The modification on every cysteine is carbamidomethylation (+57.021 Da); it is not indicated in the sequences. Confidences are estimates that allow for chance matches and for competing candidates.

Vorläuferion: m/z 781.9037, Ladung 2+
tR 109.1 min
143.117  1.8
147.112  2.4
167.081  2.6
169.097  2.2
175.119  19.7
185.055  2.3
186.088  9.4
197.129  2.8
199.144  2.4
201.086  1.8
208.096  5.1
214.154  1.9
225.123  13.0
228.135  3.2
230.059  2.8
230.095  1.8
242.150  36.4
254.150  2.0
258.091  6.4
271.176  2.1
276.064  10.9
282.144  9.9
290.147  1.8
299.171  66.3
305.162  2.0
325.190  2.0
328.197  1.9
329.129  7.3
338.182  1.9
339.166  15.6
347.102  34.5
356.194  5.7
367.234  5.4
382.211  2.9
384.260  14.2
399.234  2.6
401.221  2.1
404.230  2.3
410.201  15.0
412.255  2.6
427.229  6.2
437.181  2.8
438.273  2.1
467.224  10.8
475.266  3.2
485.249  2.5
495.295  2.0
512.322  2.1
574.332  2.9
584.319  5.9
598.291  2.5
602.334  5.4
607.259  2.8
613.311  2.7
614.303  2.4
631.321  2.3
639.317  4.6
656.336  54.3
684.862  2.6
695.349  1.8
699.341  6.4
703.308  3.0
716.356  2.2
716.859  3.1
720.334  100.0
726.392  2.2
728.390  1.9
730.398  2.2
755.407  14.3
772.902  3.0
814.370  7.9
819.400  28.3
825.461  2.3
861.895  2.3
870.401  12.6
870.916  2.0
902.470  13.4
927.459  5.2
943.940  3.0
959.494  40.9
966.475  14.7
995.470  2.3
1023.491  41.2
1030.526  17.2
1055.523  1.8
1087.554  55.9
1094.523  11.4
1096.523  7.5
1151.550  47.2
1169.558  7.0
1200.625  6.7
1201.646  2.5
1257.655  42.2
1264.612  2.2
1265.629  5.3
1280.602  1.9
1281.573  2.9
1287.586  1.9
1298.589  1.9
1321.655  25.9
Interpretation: IQGLGAGFVPSVM(+15.99)DR
Match confidence: 0.99
Chemical formula: C68H111N19O21S | Matched intensity: 73% | Stretches of unproven order: I1-Q2, P10-V12
Annotation:
175.119,y1+
186.088,internal QG
197.129,internal VP
214.154,a2+
225.123,b2-NH3+
228.135,internal GLG
242.150,b2+
271.176,a3+
282.144,b3-NH3+
290.147,y2+
299.171,b3+
356.194,internal QGLG
384.260,a4+
401.221,internal GFVP
410.201,y7++
412.255,b4+
437.181,y3+
656.336,y6-CH4SO+
703.308,y6-NH3+
716.356,y14-H2O++
716.859,y14-H2O++ iso1
720.334,y6+
726.392,b8-H2O+
755.407,y7-CH4SO+
772.902,parent-H2O++
819.400,y7+
825.461,b9-H2O+
902.470,y8-CH4SO+
959.494,y9-CH4SO+
966.475,y8+
1023.491,y9+
1030.526,y10-CH4SO+
1087.554,y11-CH4SO+
1094.523,y10+
1151.550,y11+
1257.655,y13-CH4SO+
1321.655,y13+
Apparently also in the isolation window: CDALFPCALENQIDTHNAEK/3 at m/z 782.69, with y1+ 147.112, b2+ 276.064, b3+ 347.102, y5+ 598.291, y6+ 699.341, y7+ 814.370, y10+ 1169.558, y11+ 1298.589

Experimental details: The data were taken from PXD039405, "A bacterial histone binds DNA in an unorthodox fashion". The digest was prepared with trypsin. Tandem mass spectra were obtained by HCD.